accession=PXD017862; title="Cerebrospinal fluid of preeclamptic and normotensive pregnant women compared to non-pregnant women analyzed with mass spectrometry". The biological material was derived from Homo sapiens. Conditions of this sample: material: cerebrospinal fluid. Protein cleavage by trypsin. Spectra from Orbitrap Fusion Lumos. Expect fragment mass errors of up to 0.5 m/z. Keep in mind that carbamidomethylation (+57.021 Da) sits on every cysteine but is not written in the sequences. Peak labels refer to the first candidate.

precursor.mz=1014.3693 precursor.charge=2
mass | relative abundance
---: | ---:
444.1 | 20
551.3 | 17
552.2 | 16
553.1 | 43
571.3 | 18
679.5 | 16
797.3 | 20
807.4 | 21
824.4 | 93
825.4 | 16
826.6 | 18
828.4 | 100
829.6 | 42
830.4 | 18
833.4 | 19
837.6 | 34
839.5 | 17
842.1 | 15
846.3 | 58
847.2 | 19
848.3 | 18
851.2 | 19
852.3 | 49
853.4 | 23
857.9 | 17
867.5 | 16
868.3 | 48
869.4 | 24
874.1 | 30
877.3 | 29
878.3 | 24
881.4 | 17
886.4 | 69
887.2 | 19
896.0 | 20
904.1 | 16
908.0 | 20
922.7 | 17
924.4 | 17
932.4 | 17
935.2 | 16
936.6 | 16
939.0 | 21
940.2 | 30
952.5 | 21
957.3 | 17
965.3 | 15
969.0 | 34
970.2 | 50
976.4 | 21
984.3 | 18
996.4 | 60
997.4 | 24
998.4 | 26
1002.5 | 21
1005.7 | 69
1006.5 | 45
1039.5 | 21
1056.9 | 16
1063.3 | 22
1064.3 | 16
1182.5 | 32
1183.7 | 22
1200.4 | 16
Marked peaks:
828.4 y7
1005.7 p-H2O++
846.3 b7
1182.5 y10
1063.3 b9
847.2 b7 iso1
1200.4 b10
1064.3 b9 iso1
965.3 y8
Match: CDCSHADGCHPTTGHCR (highly likely, 90%)
Elemental formula: C75H114N30O29S4 | Monoisotopic mass: 2026.7251 Da | Matched intensity: 20% | Bonds covered: 3 of 16 | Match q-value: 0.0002 | Protein match: Multiple epidermal growth factor-like domains protein 10 (MEGF10, Q96KG7) | Precursor neutral mass: 2026.724 Da